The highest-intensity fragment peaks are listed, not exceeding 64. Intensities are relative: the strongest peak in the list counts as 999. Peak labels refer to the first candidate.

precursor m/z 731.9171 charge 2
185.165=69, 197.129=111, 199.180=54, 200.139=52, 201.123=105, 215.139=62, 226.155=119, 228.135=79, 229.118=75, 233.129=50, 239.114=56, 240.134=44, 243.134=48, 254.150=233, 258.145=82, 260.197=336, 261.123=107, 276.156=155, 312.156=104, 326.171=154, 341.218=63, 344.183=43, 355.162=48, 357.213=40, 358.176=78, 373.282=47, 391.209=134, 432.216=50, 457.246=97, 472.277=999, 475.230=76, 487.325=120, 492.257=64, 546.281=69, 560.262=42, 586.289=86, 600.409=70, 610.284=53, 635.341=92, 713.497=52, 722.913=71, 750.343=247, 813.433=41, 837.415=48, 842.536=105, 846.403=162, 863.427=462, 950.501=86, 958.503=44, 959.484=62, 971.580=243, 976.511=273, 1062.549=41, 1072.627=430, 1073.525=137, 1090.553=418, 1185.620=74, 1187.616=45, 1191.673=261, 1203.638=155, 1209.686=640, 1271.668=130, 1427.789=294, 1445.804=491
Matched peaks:
260.197	y2
373.282	y3
487.325	y4
600.409	y5
713.497	y6
842.536	y7
971.580	y8
1072.627	y9
1209.686	y10
254.150	b2
391.209	b3
492.257	b4
750.343	b6
863.427	b7
432.216	b7^2+
976.511	b8
1090.553	b9
1203.638	b10
1191.673	y10-H2O
475.230	b4-NH3
846.403	b7-NH3
958.503	b8-H2O
959.484	b8-NH3
1073.525	b9-NH3
1185.620	b10-H2O
226.155	a2
722.913	p-H2O^2+
200.139	int(LN-CO)
215.139	int(EL-CO)
228.135	int(LN)
239.114	int(HT)
243.134	int(EL)
341.218	int(LLN)
Top hit: (+26.02)-INHTEELLNILK, high
Modifications: an acetaldehyde adduct on the N-terminus; Theoretical neutral mass: 1461.8191 Da; Backbone bonds with an ion: 9 of 11; Protein: Nucleoporin NUP159 (NUP159, P40477); Taxon: Saccharomyces cerevisiae; Observed mass: 1461.820 Da; Order not shown by the fragments: I1-N2, L11-K12

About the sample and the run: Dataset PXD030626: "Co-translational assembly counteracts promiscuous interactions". The sample was sourced from Saccharomyces cerevisiae. Sample conditions: material: affinity pull-down eluate. Digestion protease: trypsin. Mass spectrometer: Orbitrap Fusion Lumos. Fragment peaks have been charge-reduced to 1+ wherever their charge could be determined.